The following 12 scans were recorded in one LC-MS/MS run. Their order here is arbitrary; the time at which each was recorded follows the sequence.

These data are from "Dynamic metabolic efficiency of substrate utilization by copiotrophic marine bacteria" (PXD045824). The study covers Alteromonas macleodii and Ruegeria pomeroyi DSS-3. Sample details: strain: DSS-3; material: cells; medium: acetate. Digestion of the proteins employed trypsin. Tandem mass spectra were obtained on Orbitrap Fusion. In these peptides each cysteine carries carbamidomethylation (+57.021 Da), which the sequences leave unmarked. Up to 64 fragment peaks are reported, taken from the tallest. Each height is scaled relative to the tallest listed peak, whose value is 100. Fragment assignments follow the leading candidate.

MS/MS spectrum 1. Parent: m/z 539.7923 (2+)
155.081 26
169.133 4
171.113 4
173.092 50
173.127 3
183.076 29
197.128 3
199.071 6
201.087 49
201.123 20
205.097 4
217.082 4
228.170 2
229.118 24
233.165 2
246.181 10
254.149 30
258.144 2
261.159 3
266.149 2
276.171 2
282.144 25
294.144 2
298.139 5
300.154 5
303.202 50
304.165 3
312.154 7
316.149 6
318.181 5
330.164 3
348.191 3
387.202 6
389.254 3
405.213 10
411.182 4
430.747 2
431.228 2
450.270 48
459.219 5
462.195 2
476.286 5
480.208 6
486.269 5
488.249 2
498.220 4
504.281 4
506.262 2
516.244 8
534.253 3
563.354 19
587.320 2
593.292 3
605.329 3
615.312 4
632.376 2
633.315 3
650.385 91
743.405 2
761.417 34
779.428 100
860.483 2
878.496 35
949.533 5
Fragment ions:
y_2 246.181
y_3 303.202
y_4 450.270
y_5 563.354
y_6 650.385
y_7 779.428
y_8 878.496
y_9 949.533
b_2 201.087
b_3 300.154
y_2-H2O 228.170
y_6-H2O 632.376
y_7-H2O 761.417
y_8-H2O 860.483
y_8-H2O++ 430.747
b_2-H2O 183.076
b_3-H2O 282.144
b_5-H2O 498.220
a_2 173.092
int. AV 171.113
int. SL-CO 173.127
int. ES-H2O 199.071
int. SL 201.123
int. FG 205.097
int. ES 217.082
int. VE 229.118
int. LF-CO 233.165
int. LF 261.159
int. VES-H2O 298.139
int. FGV 304.165
int. ESL-H2O 312.154
int. VES 316.149
int. LFG 318.181
int. ESL 330.164
int. SLF 348.191
int. SLFG 405.213
Top hit: EAVESLFGVK
Chance of being right: 99%
tR = 94.1 min

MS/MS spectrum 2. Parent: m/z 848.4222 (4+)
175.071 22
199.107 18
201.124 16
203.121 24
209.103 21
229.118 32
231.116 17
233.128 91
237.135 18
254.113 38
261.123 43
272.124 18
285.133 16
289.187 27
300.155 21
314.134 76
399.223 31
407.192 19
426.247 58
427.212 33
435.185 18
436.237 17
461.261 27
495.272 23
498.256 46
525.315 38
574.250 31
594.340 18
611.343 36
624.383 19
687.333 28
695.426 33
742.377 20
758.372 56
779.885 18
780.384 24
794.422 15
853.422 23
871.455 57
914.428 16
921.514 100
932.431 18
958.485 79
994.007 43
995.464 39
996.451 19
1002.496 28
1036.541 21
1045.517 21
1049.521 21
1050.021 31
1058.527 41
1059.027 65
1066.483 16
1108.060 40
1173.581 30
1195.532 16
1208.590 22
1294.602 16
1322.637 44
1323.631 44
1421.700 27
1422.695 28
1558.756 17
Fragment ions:
y_3 289.187
y_4 426.247
y_5 525.315
y_6 624.383
y_7 695.426
y_9 921.514
y_9++ 461.261
y_10 1036.541
y_12 1208.590
y_13 1322.637
y_14 1421.700
y_15 1558.756
y_15++ 779.885
y_16++ 853.422
y_18++ 958.485
y_19++ 994.007
y_20++ 1058.527
y_21++ 1108.060
y_22++ 1173.581
b_2 175.071
b_3 272.124
b_4 435.185
b_9 932.431
b_10 1045.517
y_2-NH3 201.124
y_20-H2O++ 1049.521
y_20-NH3++ 1050.021
b_3-H2O 254.113
b_9-H2O 914.428
a_4 407.192
int. PT 199.107
int. MV-CO 203.121
int. HA 209.103
int. DI 229.118
int. MV 231.116
int. PY-CO 233.128
int. HV 237.135
int. PY 261.123
int. FH 285.133
int. DIA 300.155
int. PTD 314.134
int. EAVV 399.223
int. PIFH 495.272
int. PTDIA 498.256
int. PYPTD 574.250
int. PIFHV 594.340
int. PTDIAL 611.343
int. PYPTDI 687.333
y_15++ 13C 780.384
y_20++ 13C 1059.027
y_13 13C 1323.631
y_14 13C 1422.695
Top hit: SSPYPTDIALMVEAPIFHVNGDDPEAVVHAAK
Chance of being right: 99%
tR = 130.0 min

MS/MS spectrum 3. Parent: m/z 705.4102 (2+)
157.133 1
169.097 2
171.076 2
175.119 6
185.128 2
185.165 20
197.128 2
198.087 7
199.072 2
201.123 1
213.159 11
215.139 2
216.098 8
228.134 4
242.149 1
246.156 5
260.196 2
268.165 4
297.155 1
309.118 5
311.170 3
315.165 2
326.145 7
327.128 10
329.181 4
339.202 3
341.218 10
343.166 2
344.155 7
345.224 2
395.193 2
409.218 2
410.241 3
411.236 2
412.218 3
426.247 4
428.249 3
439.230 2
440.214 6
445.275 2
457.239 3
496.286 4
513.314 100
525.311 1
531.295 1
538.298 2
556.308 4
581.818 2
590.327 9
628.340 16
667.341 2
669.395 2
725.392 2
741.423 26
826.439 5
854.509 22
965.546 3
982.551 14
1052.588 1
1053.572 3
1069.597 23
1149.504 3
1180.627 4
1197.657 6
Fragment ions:
y_1 175.119
y_2 246.156
y_3 345.224
y_5 513.314
y_6 628.340
y_7 741.423
y_8 854.509
y_10 1069.597
y_11 1197.657
b_2 213.159
b_3 341.218
b_4 428.249
b_5 556.308
b_6 669.395
y_5-NH3 496.286
y_9-NH3 965.546
y_11-NH3 1180.627
y_11-H2O++ 590.327
b_4-H2O 410.241
b_5-H2O 538.298
a_2 185.165
int. PA 169.097
int. QS-H2O 198.087
int. QS 216.098
int. VQ 228.134
int. QI 242.149
int. PAV 268.165
int. VQS-H2O 297.155
int. SQI-H2O 311.170
int. VQS 315.165
int. QSQ-H2O 326.145
int. SQI 329.181
int. PAVA 339.202
int. QSQ 344.155
int. QSQI 457.239
Top hit: LVQSQIIDPAVAR
Chance of being right: 99%
tR = 77.5 min

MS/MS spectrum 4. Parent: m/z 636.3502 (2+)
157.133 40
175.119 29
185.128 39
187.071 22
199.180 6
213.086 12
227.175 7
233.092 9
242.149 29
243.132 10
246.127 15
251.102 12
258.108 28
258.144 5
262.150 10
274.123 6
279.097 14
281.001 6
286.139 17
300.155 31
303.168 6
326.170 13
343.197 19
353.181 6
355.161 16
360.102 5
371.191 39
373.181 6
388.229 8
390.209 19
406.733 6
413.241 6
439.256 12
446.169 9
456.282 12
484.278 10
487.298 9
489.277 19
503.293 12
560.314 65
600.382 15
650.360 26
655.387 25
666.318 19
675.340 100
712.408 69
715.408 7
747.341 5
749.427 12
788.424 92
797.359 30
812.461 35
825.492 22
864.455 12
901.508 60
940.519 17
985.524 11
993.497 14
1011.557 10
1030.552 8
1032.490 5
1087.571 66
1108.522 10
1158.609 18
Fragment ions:
y_1 175.119
y_2 262.150
y_3 390.209
y_4 489.277
y_5 560.314
y_6 675.340
y_7 788.424
y_8 901.508
y_9 1030.552
y_10 1087.571
y_11 1158.609
b_2 185.128
b_3 242.149
b_4 371.191
b_5 484.278
y_3-NH3 373.181
b_4-H2O 353.181
a_2 157.133
a_4 343.197
a_5 456.282
int. GE 187.071
int. LL-CO 199.180
int. LL 227.175
int. EL 243.132
int. AGE 258.108
int. GEL 300.155
int. GELL 413.241
Top hit: LAGELLDAVQSR
Chance of being right: 99%
Probably mixed in: DGLCIGPGGGLVR (2+, m/z 635.83): b_3 286.139, b_4 446.169, y_7 655.387, y_8 712.408, y_9 825.492, y_10 985.524
tR = 88.1 min

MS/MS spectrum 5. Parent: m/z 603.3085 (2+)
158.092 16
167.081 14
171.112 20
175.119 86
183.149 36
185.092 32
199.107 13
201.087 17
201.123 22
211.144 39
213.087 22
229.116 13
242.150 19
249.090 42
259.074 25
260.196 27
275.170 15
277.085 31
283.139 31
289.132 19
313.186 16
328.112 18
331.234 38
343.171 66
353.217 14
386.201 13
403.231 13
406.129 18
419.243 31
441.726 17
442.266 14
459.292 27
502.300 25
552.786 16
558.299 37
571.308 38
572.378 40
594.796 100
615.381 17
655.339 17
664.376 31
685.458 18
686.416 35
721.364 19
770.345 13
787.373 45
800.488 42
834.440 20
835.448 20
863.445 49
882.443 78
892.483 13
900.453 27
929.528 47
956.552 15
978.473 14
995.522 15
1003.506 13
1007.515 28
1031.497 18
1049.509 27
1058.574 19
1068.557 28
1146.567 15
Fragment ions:
y_1 175.119
y_3 419.243
y_7 863.445
y_8 978.473
y_9 1049.509
b_3 343.171
b_7 787.373
b_8 900.453
b_9 1031.497
y_1-NH3 158.092
y_2-NH3 289.132
b_7-NH3 770.345
b_8-H2O 882.443
b_8-H2O++ 441.726
a_9 1003.506
p-NH3++ 594.796
Top hit: RADMLAELMR
Chance of being right: 99%
tR = 96.3 min

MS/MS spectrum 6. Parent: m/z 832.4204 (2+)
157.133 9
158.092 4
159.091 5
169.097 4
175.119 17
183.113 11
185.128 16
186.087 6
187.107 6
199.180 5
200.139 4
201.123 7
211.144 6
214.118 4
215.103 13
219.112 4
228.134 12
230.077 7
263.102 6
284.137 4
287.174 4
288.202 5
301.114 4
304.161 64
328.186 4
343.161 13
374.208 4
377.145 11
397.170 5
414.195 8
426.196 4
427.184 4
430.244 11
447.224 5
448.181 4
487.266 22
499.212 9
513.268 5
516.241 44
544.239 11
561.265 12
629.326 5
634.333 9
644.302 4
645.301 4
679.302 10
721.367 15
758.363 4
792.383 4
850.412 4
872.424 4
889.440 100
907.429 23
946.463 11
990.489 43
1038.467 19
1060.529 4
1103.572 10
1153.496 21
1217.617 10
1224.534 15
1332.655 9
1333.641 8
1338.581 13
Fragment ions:
y_1 175.119
y_2 304.161
y_4 516.241
y_5 679.302
y_6 792.383
y_7 889.440
y_8 990.489
y_9 1103.572
y_10 1217.617
b_2 185.128
b_4 447.224
b_5 561.265
y_1-NH3 158.092
y_4-NH3 499.212
b_5-NH3 544.239
b_7-NH3 758.363
a_2 157.133
int. NL-CO 200.139
int. PL 211.144
int. AF 219.112
int. NL 228.134
int. DN 230.077
int. FD 263.102
int. DNL 343.161
int. PLY 374.208
int. FDN 377.145
int. AFDN 448.181
Top hit: IAFDNLTPLYPDER
Chance of being right: 99%
Probably mixed in: VDLNADMGESFGPWK (2+, m/z 833.38): b_2 215.103, b_3 328.186, y_3 430.244, y_4 487.266, b_5 513.268, y_5 634.333, y_6 721.367, y_7 850.412, y_8 907.429, y_9 1038.467, y_10 1153.496, y_11 1224.534, y_12 1338.581
tR = 107.2 min

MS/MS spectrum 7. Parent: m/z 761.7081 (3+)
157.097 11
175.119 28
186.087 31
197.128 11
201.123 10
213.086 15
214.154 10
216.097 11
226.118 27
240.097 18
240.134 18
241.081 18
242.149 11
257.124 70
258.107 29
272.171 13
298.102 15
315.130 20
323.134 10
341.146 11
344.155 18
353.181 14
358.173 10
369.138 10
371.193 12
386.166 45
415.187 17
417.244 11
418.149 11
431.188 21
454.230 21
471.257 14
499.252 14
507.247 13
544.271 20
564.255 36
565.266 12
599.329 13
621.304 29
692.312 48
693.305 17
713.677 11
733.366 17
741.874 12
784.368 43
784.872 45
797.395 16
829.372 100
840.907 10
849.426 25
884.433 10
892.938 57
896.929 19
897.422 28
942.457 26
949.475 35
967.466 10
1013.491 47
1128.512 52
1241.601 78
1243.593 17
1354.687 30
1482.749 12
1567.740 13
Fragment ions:
y_1 175.119
y_4 564.255
y_5 692.312
y_6 829.372
y_6++ 415.187
y_7 942.457
y_8 1013.491
y_8++ 507.247
y_9 1128.512
y_10 1241.601
y_10++ 621.304
y_11 1354.687
y_12 1482.749
y_12++ 741.874
y_14++ 849.426
y_15++ 892.938
y_16++ 949.475
b_3 257.124
b_4 386.166
b_5 499.252
y_12-NH3++ 733.366
y_13-NH3++ 797.395
y_14-NH3++ 840.907
b_3-NH3 240.097
b_4-NH3 369.138
a_4 358.173
a_5 471.257
int. GQ 186.087
int. LS 201.123
int. QI-CO 214.154
int. SQ 216.097
int. QI 242.149
int. QE 258.107
int. GQE 315.130
int. SQQ 344.155
int. QEL-H2O 353.181
int. QEL 371.193
int. SSQQ 431.188
Top hit: AGQELSSQQILDAIHQCQTR
Chance of being right: 99%
tR = 96.7 min

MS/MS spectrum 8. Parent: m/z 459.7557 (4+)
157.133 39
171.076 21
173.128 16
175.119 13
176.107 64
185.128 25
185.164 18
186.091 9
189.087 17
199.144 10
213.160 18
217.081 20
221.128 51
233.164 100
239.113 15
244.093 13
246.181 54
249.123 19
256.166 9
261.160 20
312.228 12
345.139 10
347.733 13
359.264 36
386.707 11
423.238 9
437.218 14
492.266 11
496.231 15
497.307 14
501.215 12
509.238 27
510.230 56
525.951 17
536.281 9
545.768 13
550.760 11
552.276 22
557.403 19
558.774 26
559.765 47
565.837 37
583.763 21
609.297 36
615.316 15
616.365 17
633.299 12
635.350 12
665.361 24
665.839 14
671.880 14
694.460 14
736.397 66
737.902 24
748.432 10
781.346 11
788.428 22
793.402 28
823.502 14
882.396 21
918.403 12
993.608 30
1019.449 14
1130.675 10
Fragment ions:
y_2 246.181
y_3 359.264
y_5 557.403
y_6 694.460
y_6++ 347.733
y_7 823.502
y_9 993.608
y_9++ 497.307
y_10 1130.675
y_10++ 565.837
y_11++ 616.365
y_13++ 737.902
y_13+++ 492.266
y_14++ 788.428
y_14+++ 525.951
b_2 261.160
y_12-NH3++ 671.880
a_2 233.164
int. VVL 312.228
int. TDQ 345.139
Top hit: IFTDQTHGIEHVVLVK
Chance of being right: 99%
tR = 83.5 min

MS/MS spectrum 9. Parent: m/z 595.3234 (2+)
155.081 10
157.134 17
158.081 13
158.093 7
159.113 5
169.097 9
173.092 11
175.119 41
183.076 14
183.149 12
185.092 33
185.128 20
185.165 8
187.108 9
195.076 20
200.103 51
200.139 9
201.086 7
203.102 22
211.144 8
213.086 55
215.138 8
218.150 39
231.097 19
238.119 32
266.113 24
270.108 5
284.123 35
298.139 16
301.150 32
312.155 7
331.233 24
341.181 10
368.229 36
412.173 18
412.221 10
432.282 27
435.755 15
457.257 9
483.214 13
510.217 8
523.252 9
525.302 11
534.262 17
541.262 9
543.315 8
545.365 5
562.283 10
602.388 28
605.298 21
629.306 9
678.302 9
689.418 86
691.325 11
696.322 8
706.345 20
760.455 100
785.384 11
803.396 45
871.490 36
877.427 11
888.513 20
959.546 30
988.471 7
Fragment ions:
y_2 218.150
y_3 331.233
y_4 432.282
y_5 545.365
y_6 602.388
y_7 689.418
y_8 760.455
y_9 888.513
y_10 959.546
b_2 231.097
y_2-H2O 200.139
y_9-NH3 871.490
y_9-H2O++ 435.755
b_2-H2O 213.086
b_3-H2O 284.123
b_5-H2O 483.214
a_2 203.102
int. TA-H2O 155.081
int. LA-CO 157.134
int. TA 173.092
int. LA 185.128
int. AQ 200.103
int. LT 215.138
int. TAQ 301.150
Top hit: ETAQASGLTLAK
Chance of being right: 99%
tR = 57.1 min

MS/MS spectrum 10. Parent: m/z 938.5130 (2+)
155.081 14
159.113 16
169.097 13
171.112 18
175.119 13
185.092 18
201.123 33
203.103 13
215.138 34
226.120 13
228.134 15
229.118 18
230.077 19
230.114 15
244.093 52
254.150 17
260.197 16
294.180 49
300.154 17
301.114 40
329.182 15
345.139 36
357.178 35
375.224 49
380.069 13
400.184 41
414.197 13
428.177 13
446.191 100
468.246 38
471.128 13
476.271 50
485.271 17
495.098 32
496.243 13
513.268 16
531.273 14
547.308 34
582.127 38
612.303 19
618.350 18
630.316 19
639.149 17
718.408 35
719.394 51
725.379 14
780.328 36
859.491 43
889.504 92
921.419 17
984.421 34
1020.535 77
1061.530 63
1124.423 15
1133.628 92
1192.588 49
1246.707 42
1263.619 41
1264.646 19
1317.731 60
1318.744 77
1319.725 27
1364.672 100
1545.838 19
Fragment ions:
y_3 375.224
y_4 476.271
y_5 547.308
y_6 618.350
y_7 719.394
y_9 889.504
y_10 1020.535
y_11 1133.628
y_12 1246.707
y_13 1317.731
y_15 1545.838
b_2 203.103
b_4 446.191
b_6 630.316
b_2-H2O 185.092
b_4-H2O 428.177
b_6-H2O 612.303
b_7-H2O 725.379
int. DIA 300.154
int. TQD 345.139
int. QDI 357.178
y_13 13C 1318.744
Top hit: TTQDIAILMGLTAATVEK
Chance of being right: 90%
Probably mixed in: VADNITAMSDGNLTVDLK (2+, m/z 938.97): b_2 171.112, y_2 260.197, b_4 400.184, b_5 513.268, y_8 859.491, y_11 1192.588, y_12 1263.619, y_13 1364.672
tR = 130.8 min

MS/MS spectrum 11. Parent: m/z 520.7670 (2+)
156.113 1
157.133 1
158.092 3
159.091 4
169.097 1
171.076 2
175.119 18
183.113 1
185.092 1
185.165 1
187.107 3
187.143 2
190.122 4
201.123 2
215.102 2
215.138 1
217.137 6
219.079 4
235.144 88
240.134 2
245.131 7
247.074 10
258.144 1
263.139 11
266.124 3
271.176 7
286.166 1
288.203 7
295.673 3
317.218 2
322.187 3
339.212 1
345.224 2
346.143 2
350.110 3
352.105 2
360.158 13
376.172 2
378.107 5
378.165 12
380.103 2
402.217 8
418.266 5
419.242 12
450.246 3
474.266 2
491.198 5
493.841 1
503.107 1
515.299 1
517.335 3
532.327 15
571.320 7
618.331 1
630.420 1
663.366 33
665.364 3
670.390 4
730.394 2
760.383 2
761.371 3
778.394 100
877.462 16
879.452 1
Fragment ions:
y_1 175.119
y_2 288.203
y_3 419.242
y_4 532.327
y_5 663.366
y_6 778.394
y_7 877.462
b_2 263.139
b_3 378.165
y_1-NH3 158.092
y_2-NH3 271.176
y_3-NH3 402.217
y_4-NH3 515.299
y_6-H2O 760.383
y_6-NH3 761.371
b_2-H2O 245.131
b_3-H2O 360.158
b_4-H2O 491.198
a_2 235.144
int. VD-CO 187.107
int. VD 215.102
int. DM-CO 219.079
int. DM 247.074
int. VDM 346.143
int. MIM 376.172
Top hit: YVDMIMIR
Chance of being right: 99%
tR = 94.3 min

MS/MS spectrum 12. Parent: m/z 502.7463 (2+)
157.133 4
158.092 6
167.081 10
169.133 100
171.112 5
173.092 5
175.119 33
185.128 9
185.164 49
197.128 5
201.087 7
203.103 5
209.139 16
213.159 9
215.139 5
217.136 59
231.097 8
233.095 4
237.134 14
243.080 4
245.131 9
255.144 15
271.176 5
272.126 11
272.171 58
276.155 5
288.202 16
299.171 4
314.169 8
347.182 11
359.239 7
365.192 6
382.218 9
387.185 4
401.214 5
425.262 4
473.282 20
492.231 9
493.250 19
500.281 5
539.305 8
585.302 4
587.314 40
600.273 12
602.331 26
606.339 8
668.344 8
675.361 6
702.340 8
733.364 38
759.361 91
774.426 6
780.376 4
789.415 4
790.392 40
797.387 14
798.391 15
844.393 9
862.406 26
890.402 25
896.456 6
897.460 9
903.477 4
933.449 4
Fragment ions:
y_1 175.119
y_2 288.202
y_3 359.239
y_4 473.282
y_5 602.331
y_6 733.364
y_7 862.406
y_8 933.449
b_3 272.126
y_1-NH3 158.092
y_2-NH3 271.176
y_5-NH3 585.302
y_7-H2O 844.393
int. NAL 299.171
Top hit: AAEMENALR
Chance of being right: 99%
Probably mixed in: HVQQLVEENHLR (3+, m/z 501.27): b_2 237.134, b_3 365.192, y_3 425.262, b_4 493.250, y_4 539.305, b_5 606.339, y_5 668.344, y_6 797.387, y_7 896.456
tR = 52.8 min